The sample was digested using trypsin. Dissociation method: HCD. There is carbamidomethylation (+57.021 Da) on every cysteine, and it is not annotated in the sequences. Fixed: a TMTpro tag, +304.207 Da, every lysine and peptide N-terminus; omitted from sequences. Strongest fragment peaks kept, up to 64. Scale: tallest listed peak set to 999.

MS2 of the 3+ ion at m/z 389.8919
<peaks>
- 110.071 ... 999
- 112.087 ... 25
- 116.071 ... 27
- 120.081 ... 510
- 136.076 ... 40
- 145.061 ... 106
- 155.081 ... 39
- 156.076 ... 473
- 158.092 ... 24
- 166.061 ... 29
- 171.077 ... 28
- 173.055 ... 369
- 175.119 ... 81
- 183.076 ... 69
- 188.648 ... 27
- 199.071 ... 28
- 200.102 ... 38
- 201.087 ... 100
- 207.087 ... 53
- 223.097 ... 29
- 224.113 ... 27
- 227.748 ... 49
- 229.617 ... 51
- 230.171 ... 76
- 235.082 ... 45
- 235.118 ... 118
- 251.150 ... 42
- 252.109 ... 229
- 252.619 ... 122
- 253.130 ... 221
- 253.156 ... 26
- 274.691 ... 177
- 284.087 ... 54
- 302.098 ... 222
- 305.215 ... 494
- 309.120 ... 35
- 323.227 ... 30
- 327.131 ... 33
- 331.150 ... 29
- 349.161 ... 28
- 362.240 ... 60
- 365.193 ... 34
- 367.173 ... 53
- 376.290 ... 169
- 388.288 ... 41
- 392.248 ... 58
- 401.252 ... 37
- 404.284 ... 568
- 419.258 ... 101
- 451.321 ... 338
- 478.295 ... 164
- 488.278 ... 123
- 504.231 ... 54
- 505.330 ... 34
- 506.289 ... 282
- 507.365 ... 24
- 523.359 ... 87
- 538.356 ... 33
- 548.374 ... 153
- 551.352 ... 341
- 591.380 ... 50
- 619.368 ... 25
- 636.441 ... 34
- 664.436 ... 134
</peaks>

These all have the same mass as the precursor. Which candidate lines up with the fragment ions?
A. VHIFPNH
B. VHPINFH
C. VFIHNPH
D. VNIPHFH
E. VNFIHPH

The peptide is VFIHNPH (C).

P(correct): 0.99
Identified fragments: y1 156.076, y2 253.130, y3 367.173, y4 504.231, y4(2+) 252.619, b1 404.284, b2 551.352, b3 664.436, b4(2+) 401.252, y2-H2O 235.118, y3-H2O 349.161, b4-H2O(2+) 392.248, a1 376.290, a2 523.359, a3 636.441, int. HN-CO 224.113, int. IH 251.150, int. HN 252.109, int. IHN 365.193, imm H 110.071, imm F 120.081, intact tag 305.215